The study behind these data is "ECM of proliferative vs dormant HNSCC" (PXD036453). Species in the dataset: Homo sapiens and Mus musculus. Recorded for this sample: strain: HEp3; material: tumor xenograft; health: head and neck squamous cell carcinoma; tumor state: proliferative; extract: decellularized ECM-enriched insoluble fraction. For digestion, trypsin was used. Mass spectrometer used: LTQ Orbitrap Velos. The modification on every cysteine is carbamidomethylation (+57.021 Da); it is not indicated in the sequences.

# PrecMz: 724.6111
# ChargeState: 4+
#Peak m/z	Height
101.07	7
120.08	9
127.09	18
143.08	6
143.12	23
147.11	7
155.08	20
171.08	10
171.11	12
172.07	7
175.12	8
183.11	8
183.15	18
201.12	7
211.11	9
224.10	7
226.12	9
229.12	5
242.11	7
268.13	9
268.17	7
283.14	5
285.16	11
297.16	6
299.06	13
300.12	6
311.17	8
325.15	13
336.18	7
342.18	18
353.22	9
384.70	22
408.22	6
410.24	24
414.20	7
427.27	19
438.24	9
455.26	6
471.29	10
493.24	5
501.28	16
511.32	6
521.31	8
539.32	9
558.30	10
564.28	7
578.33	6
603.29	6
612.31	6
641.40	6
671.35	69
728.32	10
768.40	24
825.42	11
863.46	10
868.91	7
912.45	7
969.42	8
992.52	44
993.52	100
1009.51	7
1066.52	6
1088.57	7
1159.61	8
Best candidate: GLTGPIGPP[Oxidation]GPAGAP[Oxidation]GDKGEAGPSGPP[Oxidation]GPTGAR [outside chance, 35%]
Peaks accounted for: a(2) = 143.12, b(2) = 171.11, y(1) = 175.12, int GPA = 226.12, int GAP[Oxidation] = 242.11, int GPP[Oxidation] = 268.13, int GPI = 268.17, int GPAG = 283.14, int PAGA = 297.16, b(4)-18 = 311.17, int GPP[Oxidation]G = 325.15, y(7)^2+ = 336.18, y(8)^2+ = 384.70, b(5)-18 = 408.22, int P[Oxidation]GDK = 414.20, int PP[Oxidation]GPAG = 493.24, y(5) = 501.28, a(6) = 511.32, b(6)-18 = 521.31, b(6) = 539.32, y(6) = 558.30, b(7)-18 = 578.33, y(20)^3+ = 603.29, y(7) = 671.35, y(8) = 768.40, y(9) = 825.42, b(10) = 863.46, y(19)^2+ = 868.91, y(10) = 912.45, y(11) = 1009.51, y(12) = 1066.52, b(13) = 1088.57, b(14) = 1159.61